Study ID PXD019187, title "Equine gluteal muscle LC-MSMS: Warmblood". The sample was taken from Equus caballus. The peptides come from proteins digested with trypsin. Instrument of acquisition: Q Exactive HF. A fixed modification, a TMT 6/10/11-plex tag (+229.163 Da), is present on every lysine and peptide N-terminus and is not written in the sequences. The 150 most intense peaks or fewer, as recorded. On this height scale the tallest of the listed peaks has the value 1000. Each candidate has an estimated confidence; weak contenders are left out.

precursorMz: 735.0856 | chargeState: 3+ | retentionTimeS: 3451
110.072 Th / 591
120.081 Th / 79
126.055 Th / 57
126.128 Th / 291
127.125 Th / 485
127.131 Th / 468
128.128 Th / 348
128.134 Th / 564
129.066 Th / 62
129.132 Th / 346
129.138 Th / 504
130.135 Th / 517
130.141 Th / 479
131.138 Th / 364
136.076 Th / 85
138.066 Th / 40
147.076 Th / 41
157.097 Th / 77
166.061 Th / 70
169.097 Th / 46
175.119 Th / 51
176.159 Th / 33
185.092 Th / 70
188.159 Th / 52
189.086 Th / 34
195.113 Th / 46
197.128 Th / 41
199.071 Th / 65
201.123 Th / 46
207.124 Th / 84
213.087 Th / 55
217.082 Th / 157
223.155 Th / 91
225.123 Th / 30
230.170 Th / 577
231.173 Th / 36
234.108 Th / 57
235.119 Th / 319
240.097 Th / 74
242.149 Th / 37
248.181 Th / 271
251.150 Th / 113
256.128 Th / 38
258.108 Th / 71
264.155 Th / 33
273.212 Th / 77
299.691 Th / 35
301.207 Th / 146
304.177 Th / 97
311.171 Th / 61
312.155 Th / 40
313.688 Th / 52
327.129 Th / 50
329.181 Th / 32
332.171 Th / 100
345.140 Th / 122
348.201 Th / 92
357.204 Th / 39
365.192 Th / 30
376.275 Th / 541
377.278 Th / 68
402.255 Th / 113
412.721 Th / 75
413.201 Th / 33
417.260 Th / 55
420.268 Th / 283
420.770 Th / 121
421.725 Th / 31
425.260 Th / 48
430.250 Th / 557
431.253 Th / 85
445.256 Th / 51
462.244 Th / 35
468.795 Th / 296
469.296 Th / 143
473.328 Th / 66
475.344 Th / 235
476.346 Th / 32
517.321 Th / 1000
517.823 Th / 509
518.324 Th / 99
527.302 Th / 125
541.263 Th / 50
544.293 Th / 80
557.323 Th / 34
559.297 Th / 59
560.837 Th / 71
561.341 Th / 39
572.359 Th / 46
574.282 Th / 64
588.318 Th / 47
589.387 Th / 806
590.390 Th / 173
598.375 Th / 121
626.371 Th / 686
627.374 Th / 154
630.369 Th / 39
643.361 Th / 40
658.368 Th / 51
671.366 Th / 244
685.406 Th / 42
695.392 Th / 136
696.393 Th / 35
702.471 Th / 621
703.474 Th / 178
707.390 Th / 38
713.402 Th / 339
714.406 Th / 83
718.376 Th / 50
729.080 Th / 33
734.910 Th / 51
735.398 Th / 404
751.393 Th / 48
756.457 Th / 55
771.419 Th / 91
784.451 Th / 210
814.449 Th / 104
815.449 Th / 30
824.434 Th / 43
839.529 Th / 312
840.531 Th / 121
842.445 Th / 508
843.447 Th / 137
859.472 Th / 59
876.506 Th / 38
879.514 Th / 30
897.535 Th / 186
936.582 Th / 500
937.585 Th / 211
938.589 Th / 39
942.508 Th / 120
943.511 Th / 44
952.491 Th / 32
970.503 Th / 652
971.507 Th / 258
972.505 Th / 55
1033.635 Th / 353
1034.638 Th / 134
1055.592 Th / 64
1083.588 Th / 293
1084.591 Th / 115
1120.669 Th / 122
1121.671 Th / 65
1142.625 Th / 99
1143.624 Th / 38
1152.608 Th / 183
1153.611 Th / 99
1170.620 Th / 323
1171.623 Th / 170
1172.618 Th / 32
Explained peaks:
- 376.275: y1
- 475.344: y2
- 589.387: y3
- 702.471: y4
- 839.529: y5
- 420.268: y5^2+
- 936.582: y6
- 468.795: y6^2+
- 1033.635: y7
- 517.321: y7^2+
- 1120.669: y8
- 560.837: y8^2+
- 301.207: b1
- 430.250: b2
- 527.302: b3
- 626.371: b4
- 713.402: b5
- 842.445: b6
- 970.503: b7
- 1083.588: b8
- 1170.620: b9
- 751.393: b12^2+
- 572.359: y3-NH3
- 695.392: b5-H2O
- 824.434: b6-H2O
- 952.491: b7-H2O
- 1152.608: b9-H2O
- 273.212: a1
- 402.255: a2
- 598.375: a4
- 685.406: a5
- 814.449: a6
- 942.508: a7
- 1055.592: a8
- 1142.625: a9
- 729.080: parent-H2O^3+
- 157.097: internal SP-CO
- 185.092: internal SP
- 189.086: internal SE-CO
- 195.113: internal PP
- 197.128: internal PV
- 199.071: internal SE-H2O
- 201.123: internal LS
- 207.124: internal PH-CO
- 217.082: internal SE
- 223.155: internal HL-CO
- 235.119: internal PH
- 240.097: internal EQ-H2O
- 242.149: internal QL
- 251.150: internal HL
- 258.108: internal EQ
- 311.171: internal QLS-H2O
- 327.129: internal SEQ-H2O
- 329.181: internal QLS
- 332.171: internal PPH
- 345.140: internal SEQ
- 348.201: internal PHL
- 365.192: internal HLN
- 413.201: internal EPVS
- 445.256: internal PPHL
- 462.244: internal PHLN
- 541.263: internal PVSEQ
- 559.297: internal PPHLN
- 658.368: internal PPHLNV
- 110.072: imm. H
- 230.170: tag ion
- 126.128: reporter
- 127.125: reporter
- 127.131: reporter
- 128.128: reporter
- 128.134: reporter
- 129.132: reporter
- 129.138: reporter
- 130.135: reporter
- 130.141: reporter
- 131.138: reporter
- 231.173: tag ion isotope
- 377.278: y1 isotope
- 420.770: y5^2+ isotope
- 431.253: b2 isotope
- 469.296: y6^2+ isotope
- 476.346: y2 isotope
- 517.823: y7^2+ isotope
- 518.324: y7^2+ 2nd isotope
- 561.341: y8^2+ isotope
- 590.390: y3 isotope
- 627.374: b4 isotope
- 696.393: b5-H2O isotope
- 703.474: y4 isotope
- 714.406: b5 isotope
- 815.449: a6 isotope
- 840.531: y5 isotope
- 843.447: b6 isotope
- 937.585: y6 isotope
- 938.589: y6 2nd isotope
- 943.511: a7 isotope
- 971.507: b7 isotope
- 972.505: b7 2nd isotope
- 1034.638: y7 isotope
- 1084.591: b8 isotope
- 1121.671: y8 isotope
- 1143.624: a9 isotope
- 1153.611: b9-H2O isotope
- 1171.623: b9 isotope
- 1172.618: b9 2nd isotope
Possible identities:
#1 AEPVSEQLSPPHLNVK (0.99)
Modified residues: only the fixed ones
Elemental formula: C93[13C]8H165N23[15N]2O29
Monoisotopic mass: 2202.2414 Da
Mass error: -2.9 ppm
Share of listed intensity explained: 86%
Backbone bonds with an ion: 15 of 15
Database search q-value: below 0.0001
Protein match: Cardiomyopathy-associated protein 5 (CMYA5, A0A3Q2HGQ7)
Position in protein: 575-590
Protein's organism: Equus caballus
Observed mass: 2202.235 Da